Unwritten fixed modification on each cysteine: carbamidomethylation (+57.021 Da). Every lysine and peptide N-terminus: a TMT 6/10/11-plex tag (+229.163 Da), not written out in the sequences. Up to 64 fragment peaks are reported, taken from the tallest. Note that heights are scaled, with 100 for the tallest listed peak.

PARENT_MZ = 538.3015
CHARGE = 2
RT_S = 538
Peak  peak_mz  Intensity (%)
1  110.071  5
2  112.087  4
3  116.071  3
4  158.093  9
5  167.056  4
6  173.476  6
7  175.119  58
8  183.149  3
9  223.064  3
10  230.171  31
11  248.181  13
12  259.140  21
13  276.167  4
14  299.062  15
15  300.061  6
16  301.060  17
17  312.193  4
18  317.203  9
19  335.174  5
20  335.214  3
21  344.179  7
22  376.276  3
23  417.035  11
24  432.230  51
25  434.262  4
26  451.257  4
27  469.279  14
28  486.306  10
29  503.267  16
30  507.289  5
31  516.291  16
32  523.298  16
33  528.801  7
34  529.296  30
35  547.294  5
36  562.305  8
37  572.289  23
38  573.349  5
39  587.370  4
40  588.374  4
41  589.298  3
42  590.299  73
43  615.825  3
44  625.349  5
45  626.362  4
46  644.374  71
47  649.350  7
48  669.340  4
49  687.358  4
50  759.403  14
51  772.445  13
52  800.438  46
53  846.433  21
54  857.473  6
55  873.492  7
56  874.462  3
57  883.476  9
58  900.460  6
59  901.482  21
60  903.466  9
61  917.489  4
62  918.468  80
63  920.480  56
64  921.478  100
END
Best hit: SDASPLTR, firm, 99%
Theoretical neutral mass: 1074.5872 Da
Mass error: +1.1 ppm
Backbone bonds with an ion: 7 of 7
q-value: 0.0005
From protein: 3'(2'),5'-bisphosphate nucleotidase 1 (CHLRE_08g376100v5, A0A2K3DHQ7)
Protein positions: 59-66
Protein's organism: Chlamydomonas reinhardtii
Order not shown by the fragments: none
Assignments: 590.299 b4+, 644.374 y6+, 175.119 y1+, 432.230 b2+, 800.438 b6+, 230.171 tag ion, 529.296 p-H2O++, 572.289 b4-H2O+, 901.482 b7+, 259.140 y2-NH3+, 503.267 b3+, 759.403 y7+, 469.279 y4-NH3+, 772.445 a6+, 486.306 y4+, 317.203 b1+, 158.093 y1-NH3+, 883.476 b7-H2O+, 562.305 a4+, 873.492 a7+, 276.167 y2+, 112.087 immonium R-NH3, 687.358 b5+, 626.362 y6-H2O+, 669.340 b5-H2O+, 312.193 internal PLT

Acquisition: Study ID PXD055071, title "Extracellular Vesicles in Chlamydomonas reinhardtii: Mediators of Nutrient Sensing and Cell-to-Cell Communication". The specimen is from Chlamydomonas reinhardtii. Proteins were proteolysed with trypsin. MS instrument: Orbitrap Fusion | fragmentation: HCD.